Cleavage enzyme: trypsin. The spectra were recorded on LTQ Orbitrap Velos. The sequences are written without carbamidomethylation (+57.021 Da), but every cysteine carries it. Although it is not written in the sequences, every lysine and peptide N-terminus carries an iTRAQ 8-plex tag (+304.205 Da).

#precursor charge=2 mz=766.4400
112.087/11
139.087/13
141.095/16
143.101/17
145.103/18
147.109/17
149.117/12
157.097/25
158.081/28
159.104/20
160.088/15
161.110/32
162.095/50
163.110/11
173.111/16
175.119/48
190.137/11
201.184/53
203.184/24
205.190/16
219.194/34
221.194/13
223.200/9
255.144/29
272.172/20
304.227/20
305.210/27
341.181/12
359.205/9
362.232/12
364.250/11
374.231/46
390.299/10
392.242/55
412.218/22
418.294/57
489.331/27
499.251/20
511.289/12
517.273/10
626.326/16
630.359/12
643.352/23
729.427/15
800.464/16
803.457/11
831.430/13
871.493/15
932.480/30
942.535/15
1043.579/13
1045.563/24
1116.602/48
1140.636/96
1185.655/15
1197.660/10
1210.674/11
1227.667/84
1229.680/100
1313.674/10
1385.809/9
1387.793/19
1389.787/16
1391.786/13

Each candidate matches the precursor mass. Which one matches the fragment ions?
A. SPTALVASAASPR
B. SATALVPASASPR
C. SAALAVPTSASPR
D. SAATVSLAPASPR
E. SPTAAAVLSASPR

Select E (SPTAAAVLSASPR).

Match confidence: 99%
Peak identities: 1140.636 = y12; 392.242 = b1; 175.119 = y1; 255.144 = y2-NH3; 305.210 = cleaved tag; 412.218 = int(PTAAA); 272.172 = y2; 800.464 = y8; 729.427 = y7; 942.535 = y10; 871.493 = y9; 1043.579 = y11; 630.359 = y6; 341.181 = int(PTAA); 511.289 = int(PTAAAV); 803.457 = b6; 364.250 = a1; 112.087 = immonium R-NH3; 517.273 = y5; 359.205 = y3